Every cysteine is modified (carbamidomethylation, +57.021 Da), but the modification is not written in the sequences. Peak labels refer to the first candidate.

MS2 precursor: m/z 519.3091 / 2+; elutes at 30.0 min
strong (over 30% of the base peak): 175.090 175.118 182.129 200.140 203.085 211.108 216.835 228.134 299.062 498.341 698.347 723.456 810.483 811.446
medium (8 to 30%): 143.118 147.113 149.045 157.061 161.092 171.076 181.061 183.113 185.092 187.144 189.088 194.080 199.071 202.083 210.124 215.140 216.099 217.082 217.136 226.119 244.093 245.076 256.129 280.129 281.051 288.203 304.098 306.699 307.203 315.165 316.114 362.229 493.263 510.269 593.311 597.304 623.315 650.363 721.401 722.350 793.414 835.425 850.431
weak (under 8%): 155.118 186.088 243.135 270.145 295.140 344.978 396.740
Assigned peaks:
175.118  y(1)
288.203  y(2)
498.341  y(4)
723.456  y(6)
362.229  y(6)++
810.483  y(7)
228.134  b(2)
315.165  b(3)
396.740  y(7)-H2O++
210.124  b(2)-H2O
211.108  b(2)-NH3
200.140  a(2)
Proposed sequence: VQSPQPLLR
Certainty: 0.98
Competing matches: none
Molecular formula: C46H80N14O13
Share of listed intensity explained: 33%
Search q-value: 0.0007
Source protein: Prenylcysteine oxidase 1-like (PCYOX1L, Q0P5H1)
Location: 394-402
Neutral mass: 1036.604 Da

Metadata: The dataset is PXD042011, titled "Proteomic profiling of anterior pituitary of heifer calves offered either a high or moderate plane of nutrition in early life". The sample was obtained from Bos taurus. Conditions of this sample: material: anterior pituitary; time: 21 weeks of age. Cleaved with trypsin. Note that the data were acquired on Q Exactive HF with HCD fragmentation.